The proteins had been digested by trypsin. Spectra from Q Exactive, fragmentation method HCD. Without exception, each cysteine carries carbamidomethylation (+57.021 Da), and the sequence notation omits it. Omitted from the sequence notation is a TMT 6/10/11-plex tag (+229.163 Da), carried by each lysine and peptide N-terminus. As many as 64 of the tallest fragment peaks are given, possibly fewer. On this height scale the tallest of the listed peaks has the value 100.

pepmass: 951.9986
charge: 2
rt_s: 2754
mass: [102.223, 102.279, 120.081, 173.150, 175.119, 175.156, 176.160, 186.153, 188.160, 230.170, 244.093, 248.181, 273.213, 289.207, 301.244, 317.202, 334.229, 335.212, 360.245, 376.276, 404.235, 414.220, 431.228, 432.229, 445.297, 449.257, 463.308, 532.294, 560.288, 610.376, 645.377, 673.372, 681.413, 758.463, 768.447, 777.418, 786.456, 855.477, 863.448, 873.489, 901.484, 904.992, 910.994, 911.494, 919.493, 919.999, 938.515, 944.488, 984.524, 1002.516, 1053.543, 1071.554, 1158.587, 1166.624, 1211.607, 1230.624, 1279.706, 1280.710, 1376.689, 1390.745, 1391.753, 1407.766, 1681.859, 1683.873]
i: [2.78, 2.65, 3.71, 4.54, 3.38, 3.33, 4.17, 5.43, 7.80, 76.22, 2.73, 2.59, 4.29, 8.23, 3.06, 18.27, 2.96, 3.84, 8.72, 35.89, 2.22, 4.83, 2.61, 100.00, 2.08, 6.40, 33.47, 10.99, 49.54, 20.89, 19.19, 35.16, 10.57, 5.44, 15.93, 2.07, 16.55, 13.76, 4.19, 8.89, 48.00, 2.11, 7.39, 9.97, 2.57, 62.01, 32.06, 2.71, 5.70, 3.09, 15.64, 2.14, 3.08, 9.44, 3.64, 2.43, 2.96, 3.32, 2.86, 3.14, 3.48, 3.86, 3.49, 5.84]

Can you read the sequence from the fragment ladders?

The precursor ion (m/z 951.9986, charge 2+) has a neutral mass of 1901.983 Da.

For the y series, read from the C-terminus and start from water plus a proton (19.018):
y1 376.276: +357.258 = K(+229.16)
y2 463.308: +87.032 = S
y3 610.376: +147.068 = F
y4 681.413: +71.037 = A
y5 768.447: +87.034 = S
y6 855.477: +87.030 = S
y7 1002.516: +147.039 = M(+15.99)
y9 1230.624: +228.108 = a gap that may be D + L/I, or E + V, or M + P (this step gives no order)
MH+ minus the last y ion: 672.37 = a gap, left open

Beginning at a proton (1.007), read the b ions from the N-terminus:
b1 317.202: +316.195 = S with the terminal +229.16
b2 432.229: +115.027 = D
b3 560.288: +128.059 = Q
b4 673.372: +113.084 = L/I
b5 786.456: +113.084 = L/I
b6 901.484: +115.028 = D

The matching peptide is SDQLLDM[+15.9949]SSAFSK; 1901.981 Da is its calculated mass. The ladders do not distinguish L from I.

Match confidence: 99%
Fragment annotation:
376.276,y1
463.308,y2
610.376,y3
681.413,y4
768.447,y5
855.477,y6
1002.516,y7
1230.624,y9
317.202,b1
432.229,b2
560.288,b3
673.372,b4
786.456,b5
901.484,b6
445.297,y2-18
938.515,y7-64
1053.543,y8-64
1166.624,y9-64
1279.706,y10-64
1407.766,y11-64
414.220,b2-18
984.524,b7-64
1071.554,b8-64
1158.587,b9-64
1376.689,b11-64
289.207,a1
404.235,a2
532.294,a3
645.377,a4
758.463,a5
873.489,a6
919.999,parent-64^2
244.093,internal-DQ
120.081,imm F
230.170,cleaved tag
1280.710,y10-64 13C